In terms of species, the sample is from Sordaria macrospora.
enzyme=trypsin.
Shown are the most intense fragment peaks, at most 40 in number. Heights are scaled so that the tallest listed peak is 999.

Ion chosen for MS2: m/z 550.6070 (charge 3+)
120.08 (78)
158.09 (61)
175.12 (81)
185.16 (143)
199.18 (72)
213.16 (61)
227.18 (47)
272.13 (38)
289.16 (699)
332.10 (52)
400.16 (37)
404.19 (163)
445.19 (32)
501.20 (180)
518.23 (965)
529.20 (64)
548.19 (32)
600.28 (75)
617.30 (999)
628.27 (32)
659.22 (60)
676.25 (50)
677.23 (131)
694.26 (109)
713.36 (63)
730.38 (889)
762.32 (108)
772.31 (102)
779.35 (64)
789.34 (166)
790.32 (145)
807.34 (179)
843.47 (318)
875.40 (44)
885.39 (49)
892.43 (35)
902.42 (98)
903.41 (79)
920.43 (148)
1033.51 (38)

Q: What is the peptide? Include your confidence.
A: AGSFC[Carbamidomethyl]NGLILVNDGGR
Reliability: 99%

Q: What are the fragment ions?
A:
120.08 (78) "imm F"
158.09 (61) "y1-NH3"
175.12 (81) "y1"
185.16 (143) "int. LV-CO"
199.18 (72) "int. LI-CO"
213.16 (61) "int. LV"
227.18 (47) "int. LI"
272.13 (38) "y3-NH3"
289.16 (699) "y3"
332.10 (52) "int. C[Carbamidomethyl]NG"
400.16 (37) "unassigned"
404.19 (163) "y4"
445.19 (32) "int. C[Carbamidomethyl]NGL"
501.20 (180) "y5-NH3"
518.23 (965) "y5"
529.20 (64) "unassigned"
548.19 (32) "unassigned"
600.28 (75) "y6-NH3"
617.30 (999) "y6"
628.27 (32) "unassigned"
659.22 (60) "unassigned"
676.25 (50) "b7-H2O"
677.23 (131) "b7-NH3"
694.26 (109) "b7"
713.36 (63) "y7-NH3"
730.38 (889) "y7"
762.32 (108) "unassigned"
772.31 (102) "unassigned"
779.35 (64) "a8"
789.34 (166) "b8-H2O"
790.32 (145) "b8-NH3"
807.34 (179) "b8"
843.47 (318) "y8"
875.40 (44) "unassigned"
885.39 (49) "unassigned"
892.43 (35) "a9"
902.42 (98) "b9-H2O"
903.41 (79) "b9-NH3"
920.43 (148) "b9"
1033.51 (38) "b10"

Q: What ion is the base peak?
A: It is y6 at m/z 617.30: the last 6 residues (VNDGGR), charge 1+.